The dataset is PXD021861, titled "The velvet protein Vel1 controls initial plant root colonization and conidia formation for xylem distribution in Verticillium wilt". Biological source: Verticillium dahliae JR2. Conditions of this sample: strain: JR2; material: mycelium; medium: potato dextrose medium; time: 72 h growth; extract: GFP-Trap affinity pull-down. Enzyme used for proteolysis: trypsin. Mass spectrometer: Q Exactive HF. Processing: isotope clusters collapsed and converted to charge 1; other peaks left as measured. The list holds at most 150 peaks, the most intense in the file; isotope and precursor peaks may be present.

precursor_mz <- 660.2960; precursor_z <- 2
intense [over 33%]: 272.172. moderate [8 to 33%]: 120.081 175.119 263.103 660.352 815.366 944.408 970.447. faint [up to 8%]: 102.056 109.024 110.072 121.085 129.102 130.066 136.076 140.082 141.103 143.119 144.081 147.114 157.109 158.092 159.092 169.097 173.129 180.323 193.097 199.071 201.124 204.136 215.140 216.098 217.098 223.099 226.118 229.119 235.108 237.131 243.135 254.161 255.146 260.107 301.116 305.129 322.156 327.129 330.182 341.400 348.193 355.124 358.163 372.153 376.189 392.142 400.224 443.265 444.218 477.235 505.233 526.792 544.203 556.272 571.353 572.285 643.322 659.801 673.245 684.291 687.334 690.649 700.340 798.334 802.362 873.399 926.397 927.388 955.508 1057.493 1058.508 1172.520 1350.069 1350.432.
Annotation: 102.056 imm(E) | 120.081 imm(F) | 121.085 imm(F) iso1 | 157.109 y1-H2O | 158.092 y1-NH3 | 175.119 y1 | 201.124 DI-CO internal | 215.140 IE-CO internal | 229.119 DI internal | 235.108 a2 | 243.135 IE internal | 254.161 y2-H2O | 255.146 y2-NH3 | 263.103 b2 | 272.172 y2 | 301.116 QGD internal | 348.193 a3 | 358.163 DIE internal | 372.153 N[+0.9840]GAQ internal | 376.189 b3 | 444.218 y4 | 477.235 a4 | 505.233 b4 | 572.285 y5 | 643.322 y6 | 700.340 y7 | 798.334 y8-NH3 | 815.366 y8 | 926.397 y9-H2O | 927.388 y9-NH3 | 944.408 y9 | 1057.493 y10 | 1172.520 y11
ID: FDIEN[+0.9840]GAQGDPR
How sure: secure, 99%
Share of listed intensity explained: 77% | Cleavages seen: 10 of 11 | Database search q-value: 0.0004 | Source protein: Nap family protein (BJF96_g1478, A0A2J8F2Q3) | Position in protein: 87-98 | Precursor neutral mass: 1318.577 Da | Order not shown by the fragments: G9-D10